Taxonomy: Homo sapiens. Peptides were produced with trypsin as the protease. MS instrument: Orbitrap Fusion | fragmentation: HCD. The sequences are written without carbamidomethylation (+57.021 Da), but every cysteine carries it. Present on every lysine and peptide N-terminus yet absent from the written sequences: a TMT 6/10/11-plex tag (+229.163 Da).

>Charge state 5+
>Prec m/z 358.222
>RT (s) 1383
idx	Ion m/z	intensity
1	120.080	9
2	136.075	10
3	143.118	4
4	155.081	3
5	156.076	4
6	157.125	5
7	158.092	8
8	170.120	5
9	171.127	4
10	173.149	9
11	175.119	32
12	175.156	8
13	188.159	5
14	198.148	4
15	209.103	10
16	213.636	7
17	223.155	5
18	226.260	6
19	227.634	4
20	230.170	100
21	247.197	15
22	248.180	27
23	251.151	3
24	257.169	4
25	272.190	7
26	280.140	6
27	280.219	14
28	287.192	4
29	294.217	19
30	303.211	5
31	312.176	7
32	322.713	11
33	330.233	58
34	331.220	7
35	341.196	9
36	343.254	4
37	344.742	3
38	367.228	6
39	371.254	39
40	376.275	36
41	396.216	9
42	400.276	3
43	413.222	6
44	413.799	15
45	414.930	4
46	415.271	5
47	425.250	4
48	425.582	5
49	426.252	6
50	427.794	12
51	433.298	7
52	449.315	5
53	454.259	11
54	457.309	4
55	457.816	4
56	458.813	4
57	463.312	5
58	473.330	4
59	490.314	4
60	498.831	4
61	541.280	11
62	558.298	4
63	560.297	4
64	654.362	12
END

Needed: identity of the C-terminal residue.
Arginine, R.

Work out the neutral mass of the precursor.
1786.074 Da, which is the difference m/z − 1.00728 multiplied by 5.

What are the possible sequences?
1. KPGLAAHIQTHR (prob. 99%)

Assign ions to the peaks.
158.092 y1-NH3, 175.119 y1, 230.170 cleaved tag, 280.140 int(AAH), 294.217 b1++, 312.176 y2, 371.254 b3++, 396.216 y6++, 413.222 y3, 427.794 b4++, 463.312 b5++, 490.314 b6-NH3++, 498.831 b6++, 541.280 y4, 654.362 y5